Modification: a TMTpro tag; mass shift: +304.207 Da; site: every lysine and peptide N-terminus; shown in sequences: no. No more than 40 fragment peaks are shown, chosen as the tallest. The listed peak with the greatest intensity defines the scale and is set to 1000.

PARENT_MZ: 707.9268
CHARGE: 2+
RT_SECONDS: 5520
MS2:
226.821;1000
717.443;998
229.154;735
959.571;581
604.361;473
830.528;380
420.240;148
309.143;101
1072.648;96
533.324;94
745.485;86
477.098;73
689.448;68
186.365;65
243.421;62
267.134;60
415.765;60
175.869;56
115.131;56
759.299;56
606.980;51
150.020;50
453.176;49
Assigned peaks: {"y2 +PL": 229.15, "b1 +D": 420.24, "b2 +L": 533.32, "b3 +A": 604.36, "b4 +L": 717.44, "b5 +I": 830.53, "b6 +E": 959.57, "b7 +I": 1072.65, "a4": 689.45}
Candidate peptides:
1. DLALIEINPL (99%)
Monoisotopic mass: 1413.8404 Da | Precursor error: -0.9 ppm | Share of listed intensity explained: 66% | Bonds covered: 8 of 9 | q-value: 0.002 | Cleavage: one end was not made by the enzyme | Residues the ladder does not order: P9-L10

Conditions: The digesting enzyme was trypsin. MS instrument: Orbitrap Fusion Lumos.